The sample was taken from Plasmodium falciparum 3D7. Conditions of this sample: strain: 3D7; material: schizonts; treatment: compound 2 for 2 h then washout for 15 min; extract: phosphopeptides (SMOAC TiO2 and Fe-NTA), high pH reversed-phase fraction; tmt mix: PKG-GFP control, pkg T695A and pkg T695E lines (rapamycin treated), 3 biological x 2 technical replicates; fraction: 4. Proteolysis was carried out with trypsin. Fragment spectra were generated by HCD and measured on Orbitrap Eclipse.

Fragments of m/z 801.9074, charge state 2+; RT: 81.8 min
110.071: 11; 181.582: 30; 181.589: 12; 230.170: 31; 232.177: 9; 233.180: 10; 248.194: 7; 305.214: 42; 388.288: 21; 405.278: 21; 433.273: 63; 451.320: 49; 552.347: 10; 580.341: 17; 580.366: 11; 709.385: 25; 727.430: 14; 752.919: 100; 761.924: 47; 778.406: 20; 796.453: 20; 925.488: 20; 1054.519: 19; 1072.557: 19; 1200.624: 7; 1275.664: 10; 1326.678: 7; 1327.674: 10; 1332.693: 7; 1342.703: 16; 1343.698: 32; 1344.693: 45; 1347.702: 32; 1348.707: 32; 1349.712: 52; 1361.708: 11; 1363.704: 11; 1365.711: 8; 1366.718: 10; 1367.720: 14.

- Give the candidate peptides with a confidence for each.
  1. [TMTpro]-QFES[Phospho]FEK[TMTpro]: almost certain, 99%

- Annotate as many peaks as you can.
  752.919 -> precursor-H3PO4++ | 433.273 -> b1 | 451.320 -> y1 | 305.214 -> whole tag | 709.385 -> b3 | 405.278 -> a1 | 796.453 -> y4-H3PO4 | 778.406 -> b4-H3PO4 | 1054.519 -> b6-H3PO4 | 1072.557 -> y6-H3PO4 | 580.341 -> b2 | 727.430 -> y3 | 580.366 -> y2 | 552.347 -> a2

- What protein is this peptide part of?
  MATH and LRR domain-containing protein PFE0570w (PFE0570w, Q8I3Z1), residues 9543 to 9549.

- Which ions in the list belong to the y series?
  y1, y2 and y3.

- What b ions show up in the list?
  b1, b2 and b3.